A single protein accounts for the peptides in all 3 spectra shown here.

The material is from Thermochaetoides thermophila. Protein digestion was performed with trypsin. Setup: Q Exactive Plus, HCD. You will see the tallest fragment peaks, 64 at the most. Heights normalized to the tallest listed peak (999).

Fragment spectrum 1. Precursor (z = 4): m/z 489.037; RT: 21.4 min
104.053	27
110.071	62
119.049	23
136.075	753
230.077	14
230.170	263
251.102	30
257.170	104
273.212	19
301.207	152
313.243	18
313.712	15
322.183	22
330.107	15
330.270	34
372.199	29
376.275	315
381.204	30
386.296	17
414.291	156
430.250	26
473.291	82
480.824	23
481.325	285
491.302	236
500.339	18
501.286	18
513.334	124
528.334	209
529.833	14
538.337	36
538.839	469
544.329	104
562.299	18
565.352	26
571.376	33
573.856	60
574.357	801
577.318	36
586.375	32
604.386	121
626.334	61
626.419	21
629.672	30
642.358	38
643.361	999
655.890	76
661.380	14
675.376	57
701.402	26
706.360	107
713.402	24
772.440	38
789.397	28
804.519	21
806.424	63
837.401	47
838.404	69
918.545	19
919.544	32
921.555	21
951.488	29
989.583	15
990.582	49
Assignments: 376.275 = y1 +K(tmt), 491.302 = y2 +D, 604.386 = y3 +L, 481.325 = y4++ +K(tmt), 538.839 = y5++ +D, 574.357 = y6++ +A, 655.890 = y7++ +Y, 713.402 = y8++ +D, 301.207 = b1 +(tmt)-A, 414.291 = b2 +L, 528.334 = b3 +N, 643.361 = b4 +D, 806.424 = b5 +Y, 675.376 = b8++ +ADK(tmt), 473.291 = y2-H2O, 586.375 = y3-H2O, 529.833 = y5-H2O++, 565.352 = y6-H2O++, 626.334 = b4-NH3, 789.397 = b5-NH3, 273.212 = a1, 386.296 = a2, 500.339 = a3, 230.077 = int. ND, 544.329 = int. ADK(tmt), 701.402 = int. DK(tmt)LD, 136.075 = imm(Y), 230.170 = tag ion
Putative peptide: (tmt)-ALNDYADK(tmt)LDK(tmt)
Probability: 0.99
Probably co-isolated: (tmt)-EAFEMLHK(tmt) (3+, m/z 488.27): 430.250 = b2, 513.334 = y2, 577.318 = b3, 626.419 = y3, 706.360 = b4, 837.401 = b5

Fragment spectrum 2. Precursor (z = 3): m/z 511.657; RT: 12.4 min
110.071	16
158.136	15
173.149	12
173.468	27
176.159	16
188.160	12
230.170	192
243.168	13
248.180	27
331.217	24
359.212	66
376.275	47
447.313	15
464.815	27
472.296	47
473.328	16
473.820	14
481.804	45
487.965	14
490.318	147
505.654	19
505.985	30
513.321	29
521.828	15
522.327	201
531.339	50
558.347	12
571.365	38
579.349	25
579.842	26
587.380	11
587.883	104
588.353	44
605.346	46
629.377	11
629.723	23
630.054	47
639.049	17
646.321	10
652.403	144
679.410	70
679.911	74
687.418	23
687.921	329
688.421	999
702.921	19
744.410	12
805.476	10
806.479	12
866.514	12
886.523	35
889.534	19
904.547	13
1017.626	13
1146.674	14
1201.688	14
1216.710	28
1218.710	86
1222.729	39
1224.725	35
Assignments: 376.275 = y1 +K(tmt), 490.318 = y2 +N, 605.346 = y3 +D, 481.804 = y4++ +K(tmt), 531.339 = y5++ +V, 587.883 = y6++ +L, 359.212 = b1 +(tmt)-E, 472.296 = b2 +L, 571.365 = b3 +V, 464.815 = b4++ +K(tmt), 522.327 = b5++ +D, 579.349 = b6++ +N, 513.321 = b5-H2O++, 331.217 = a1, 505.654 = precursor-H2O+++, 505.985 = precursor-NH3+++, 230.170 = tag ion
Putative peptide: (tmt)-ELVK(tmt)DNK(tmt)
Probability: 0.99

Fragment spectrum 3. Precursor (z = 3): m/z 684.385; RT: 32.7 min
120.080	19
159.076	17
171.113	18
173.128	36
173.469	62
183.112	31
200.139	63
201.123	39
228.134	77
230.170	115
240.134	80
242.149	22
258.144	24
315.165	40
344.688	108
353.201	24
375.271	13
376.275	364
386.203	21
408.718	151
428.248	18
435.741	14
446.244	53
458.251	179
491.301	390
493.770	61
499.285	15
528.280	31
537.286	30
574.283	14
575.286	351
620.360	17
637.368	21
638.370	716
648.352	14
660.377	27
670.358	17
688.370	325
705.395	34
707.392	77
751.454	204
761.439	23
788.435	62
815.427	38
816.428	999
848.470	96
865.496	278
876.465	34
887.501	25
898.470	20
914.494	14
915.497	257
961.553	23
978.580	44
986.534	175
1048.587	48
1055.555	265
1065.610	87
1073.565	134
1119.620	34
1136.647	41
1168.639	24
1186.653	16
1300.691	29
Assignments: 376.275 = y1 +K(tmt), 491.301 = y2 +D, 638.370 = y3 +F, 751.454 = y4 +L, 865.496 = y5 +N, 978.580 = y6 +L, 1065.610 = y7 +S, 1136.647 = y8 +A, 446.244 = b2 +(tmt)-TD, 575.286 = b3 +E, 688.370 = b4 +L, 816.428 = b5 +Q, 915.497 = b6 +V, 986.534 = b7 +A, 1073.565 = b8 +S, 1186.653 = b9 +L, 1300.691 = b10 +N, 620.360 = y3-H2O, 848.470 = y5-NH3, 961.553 = y6-NH3, 1048.587 = y7-NH3, 1119.620 = y8-NH3, 670.358 = b4-H2O, 898.470 = b6-NH3, 1055.555 = b8-H2O, 1168.639 = b9-H2O, 660.377 = a4, 788.435 = a5, 887.501 = a6, 159.076 = int. AS, 171.113 = int. VA, 173.128 = int. SL-CO, 183.112 = int. SL-H2O, 200.139 = int. QV-CO, 201.123 = int. SL, 228.134 = int. QV, 240.134 = int. VAS-H2O, 242.149 = int. LQ, 258.144 = int. VAS, 315.165 = int. SLN, 386.203 = int. QVAS, 428.248 = int. SLNL, 120.080 = imm(F), 230.170 = tag ion
Putative peptide: (tmt)-TDELQVASLNLFDK(tmt)
Probability: 0.99

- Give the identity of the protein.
  Iron-sulfur cluster biogenesis chaperone, mitochondrial (CTHT_0033740, G0S5V3, Chaetomium thermophilum).

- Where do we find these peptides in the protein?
  ELVKDNK (480-486), ALNDYADKLDK (583-593), TDELQVASLNLFDK (629-642).

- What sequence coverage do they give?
  A total of 32 of 663 residues (5%).